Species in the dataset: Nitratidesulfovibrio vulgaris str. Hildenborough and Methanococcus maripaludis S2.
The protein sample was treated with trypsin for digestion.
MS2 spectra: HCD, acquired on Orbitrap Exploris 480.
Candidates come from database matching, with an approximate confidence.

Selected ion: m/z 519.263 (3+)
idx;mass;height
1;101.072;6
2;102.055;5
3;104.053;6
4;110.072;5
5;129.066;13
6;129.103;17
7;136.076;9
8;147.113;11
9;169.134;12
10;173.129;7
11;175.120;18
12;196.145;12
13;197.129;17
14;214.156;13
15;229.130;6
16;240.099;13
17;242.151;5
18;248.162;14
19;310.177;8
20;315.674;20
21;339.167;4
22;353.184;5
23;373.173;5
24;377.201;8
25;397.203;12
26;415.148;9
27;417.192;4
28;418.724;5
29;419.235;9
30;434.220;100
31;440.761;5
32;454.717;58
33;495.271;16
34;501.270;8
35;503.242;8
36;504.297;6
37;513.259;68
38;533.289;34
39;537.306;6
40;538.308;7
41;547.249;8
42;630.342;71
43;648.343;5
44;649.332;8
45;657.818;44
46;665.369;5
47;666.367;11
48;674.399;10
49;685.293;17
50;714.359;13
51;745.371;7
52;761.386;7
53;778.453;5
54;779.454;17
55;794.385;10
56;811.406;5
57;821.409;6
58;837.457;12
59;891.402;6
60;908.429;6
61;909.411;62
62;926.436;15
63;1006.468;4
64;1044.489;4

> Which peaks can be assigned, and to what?
175.120: y1, 377.201: y3, 434.220: y4, 533.289: y5, 630.342: y6, 315.674: y6++, 745.371: y7, 1044.489: y10, 657.818: y12++, 714.359: y13++, 242.151: b2, 811.406: b7, 926.436: b8, 229.130: y2-NH3, 417.192: y4-NH3, 339.167: b3-NH3, 495.271: b4-NH3, 794.385: b7-NH3, 397.203: b7-H2O++, 908.429: b8-H2O, 909.411: b8-NH3, 454.717: b8-H2O++, 1006.468: b9-NH3, 503.242: b9-H2O++, 101.072: a1, 214.156: a2, 513.259: prec-H2O+++, 169.134: int PV-CO, 197.129: int PV, 415.148: int PSDD, 104.053: imm M

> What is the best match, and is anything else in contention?
QINRPSDDPVGMAR 0.99

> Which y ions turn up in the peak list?
y1, y3, y4, y5, y6, y7, y10, y12 and y13.

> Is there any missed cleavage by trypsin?
No site was missed.

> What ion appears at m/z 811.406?
The signal at m/z 811.406 corresponds to b7, namely the first 7 residues (QINRPSD), charge 1+.